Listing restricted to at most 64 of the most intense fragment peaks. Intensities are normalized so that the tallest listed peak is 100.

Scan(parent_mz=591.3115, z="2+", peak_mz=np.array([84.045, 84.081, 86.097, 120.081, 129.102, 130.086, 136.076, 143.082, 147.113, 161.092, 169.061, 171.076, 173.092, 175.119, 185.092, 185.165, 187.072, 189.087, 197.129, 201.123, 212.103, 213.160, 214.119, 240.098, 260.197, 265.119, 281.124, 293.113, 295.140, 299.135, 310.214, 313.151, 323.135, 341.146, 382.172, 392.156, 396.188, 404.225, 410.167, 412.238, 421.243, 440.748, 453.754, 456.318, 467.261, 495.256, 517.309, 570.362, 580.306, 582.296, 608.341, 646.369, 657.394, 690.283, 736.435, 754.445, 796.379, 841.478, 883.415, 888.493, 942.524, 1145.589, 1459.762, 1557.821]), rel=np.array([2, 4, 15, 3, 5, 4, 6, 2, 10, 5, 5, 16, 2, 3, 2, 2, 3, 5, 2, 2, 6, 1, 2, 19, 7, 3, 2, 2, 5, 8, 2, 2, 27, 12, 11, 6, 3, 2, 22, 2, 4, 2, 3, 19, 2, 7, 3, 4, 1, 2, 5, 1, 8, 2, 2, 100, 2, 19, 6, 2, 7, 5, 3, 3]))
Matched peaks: {"y1 +K": 147.113, "y2 +L": 260.197, "y4 +PV": 456.318, "y5 +N": 570.362, "y6 +S": 657.394, "y7 +P": 754.445, "y8 +S": 841.478, "y8^2+": 421.243, "y9 +T": 942.524, "b2 +AD[-18.0106]": 169.061, "b3 +A": 240.098, "b4 +T": 341.146, "y1-18": 129.102, "y1-17": 130.086, "y7-18": 736.435, "y8-18^2+": 412.238, "b4-18": 323.135, "b5-18": 410.167, "a3": 212.103, "a4": 313.151, "int(TS-28)": 161.092, "int(TS-18)": 171.076, "int(AT)": 173.092, "int(SP)": 185.092, "int(VL-28)": 185.165, "int(TS)": 189.087, "int(PV)": 197.129, "int(VL)": 213.160, "int(PSN-18)": 281.124, "int(PSN)": 299.135, "int(PVL)": 310.214, "int(PSNP)": 396.188, "int(PSNPV)": 495.256, "int(PSNPVL)": 608.341, "immonium K-17": 84.081, "immonium L/I": 86.097}
Rank 1: AD[-18.0106]ATSPSNPVLK
ID confidence: 0.85
Other candidates: something unlisted, 0.15
Modifications: dehydration on D2
Molecular formula: C51H84N14O18
Mass error: -0.3 ppm
Backbone bonds with an ion: 9 of 11
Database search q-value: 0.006
Protein match: Uncharacterized protein (NVIE_016740, A0A060HS03)
Location: 1089-1100
Order not shown by the fragments: A1-D2, P9-V10

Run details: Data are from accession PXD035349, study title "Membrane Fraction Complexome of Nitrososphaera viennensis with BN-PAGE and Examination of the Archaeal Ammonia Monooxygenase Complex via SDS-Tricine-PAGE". Source species: Nitrososphaera viennensis EN76. Experimental condition: strain: EN76; material: membrane fraction; medium: freshwater medium with ammonium chloride and pyruvate; setting: continuous bioreactor culture; extract: n-dodecyl-beta-D-maltoside solubilised membrane proteins, gel bands. Digest: trypsin. The instrument in this experiment was Q Exactive HF. Peaks come from MaxQuant's processed lists, in which most multiply charged fragments are given as 1+.